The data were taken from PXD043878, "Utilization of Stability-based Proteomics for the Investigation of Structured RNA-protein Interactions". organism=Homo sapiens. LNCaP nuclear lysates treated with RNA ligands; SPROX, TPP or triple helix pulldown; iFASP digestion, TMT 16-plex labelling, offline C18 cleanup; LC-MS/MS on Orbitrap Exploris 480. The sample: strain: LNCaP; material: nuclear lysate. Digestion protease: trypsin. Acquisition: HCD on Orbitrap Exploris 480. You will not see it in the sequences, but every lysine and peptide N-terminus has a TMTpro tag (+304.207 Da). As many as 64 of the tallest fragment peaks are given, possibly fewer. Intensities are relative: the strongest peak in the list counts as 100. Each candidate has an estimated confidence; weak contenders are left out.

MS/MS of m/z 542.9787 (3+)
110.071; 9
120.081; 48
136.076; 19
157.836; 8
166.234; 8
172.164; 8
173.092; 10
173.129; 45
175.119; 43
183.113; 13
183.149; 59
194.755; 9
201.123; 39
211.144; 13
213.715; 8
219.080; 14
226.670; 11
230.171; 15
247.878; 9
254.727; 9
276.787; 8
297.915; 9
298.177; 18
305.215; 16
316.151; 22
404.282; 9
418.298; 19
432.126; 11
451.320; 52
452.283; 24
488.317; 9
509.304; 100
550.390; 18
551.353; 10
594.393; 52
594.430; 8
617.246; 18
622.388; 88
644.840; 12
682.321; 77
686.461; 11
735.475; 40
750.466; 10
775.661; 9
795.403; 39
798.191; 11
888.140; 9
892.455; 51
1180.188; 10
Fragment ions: 120.081 F immonium; 173.129 int. LS-CO; 175.119 y(1); 183.113 int. LS-H2O; 183.149 int. LP-CO; 201.123 int. LS; 211.144 int. LP; 219.080 int. SM; 298.177 int. PLS; 305.215 cleaved tag; 452.283 b(1); 509.304 b(2); 594.393 a(3); 622.388 b(3); 682.321 y(6); 735.475 b(4); 795.403 y(7); 892.455 y(8)
Rank 1: FGLLPLSMTSTR
Est. probability: 99%
Mods: only the fixed ones
Molecular formula: C67[13C]7H124N16[15N]2O20S
Monoisotopic mass: 1625.9136 Da
Bonds covered: 7 of 11
Source protein: Conserved oligomeric Golgi complex subunit 1 (COG1, Q8WTW3)
Location: 911-922
Protein's organism: Homo sapiens
Order taken from the database: S7-T11